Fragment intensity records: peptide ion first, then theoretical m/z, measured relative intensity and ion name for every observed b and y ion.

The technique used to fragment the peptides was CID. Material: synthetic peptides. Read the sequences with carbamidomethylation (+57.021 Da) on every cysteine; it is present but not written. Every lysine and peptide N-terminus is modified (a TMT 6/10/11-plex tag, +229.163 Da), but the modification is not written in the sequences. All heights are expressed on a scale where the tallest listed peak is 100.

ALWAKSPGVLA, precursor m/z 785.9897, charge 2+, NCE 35
(301.207 7) (b1);
(414.291 11) (b2);
(456.282 5) (y5);
(514.836 13) (b5++);
(543.314 3) (y6);
(558.352 21) (b6++);
(600.371 11) (b3);
(606.879 2) (b7++);
(635.390 33) (b8++);
(635.890 1) (y10++);
(671.408 50) (b4);
(684.924 100) (b9++);
(741.466 82) (b10++);
(900.572 10) (y7);
(971.609 14) (y8);
(1028.666 9) (b5);
(1115.698 15) (b6);
(1157.688 15) (y9);
(1270.772 8) (y10)

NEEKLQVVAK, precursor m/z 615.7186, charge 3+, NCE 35
(344.213 8) (b1);
(376.276 17) (y1);
(387.258 2) (y5++);
(447.313 32) (y2);
(473.256 21) (b2);
(480.282 16) (b4++);
(536.824 32) (b5++);
(546.381 38) (y3);
(600.853 100) (b6++);
(602.298 13) (b3);
(622.429 8) (y7++);
(645.450 16) (y4);
(650.387 46) (b7++);
(686.950 21) (y8++);
(699.922 41) (b8++);
(735.440 14) (b9++);
(751.471 8) (y9++);
(773.508 11) (y5);
(886.592 10) (y6);
(1072.640 13) (b5)

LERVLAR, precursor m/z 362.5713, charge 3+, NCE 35
(175.119 44) (y1);
(180.124 2) (y3++);
(229.658 7) (y4++);
(246.156 27) (y2);
(307.708 100) (y5++);
(314.703 62) (b3++);
(343.254 49) (b1);
(359.240 2) (y3);
(364.237 1) (b4++);
(372.230 6) (y6++);
(420.779 27) (b5++);
(456.297 55) (b6++);
(458.309 50) (y4);
(472.297 49) (b2);
(727.466 2) (b4)

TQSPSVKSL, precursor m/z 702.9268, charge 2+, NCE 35
(331.218 20) (b1);
(430.276 2) (y6++);
(459.276 35) (b2);
(473.792 2) (y7++);
(546.308 48) (b3);
(576.392 28) (y3);
(593.863 62) (b7++);
(637.379 65) (b8++);
(643.361 2) (b4);
(675.460 8) (y4);
(730.393 12) (b5);
(762.492 5) (y5);
(829.462 18) (b6);
(859.545 100) (y6);
(946.577 47) (y7);
(1074.636 30) (y8)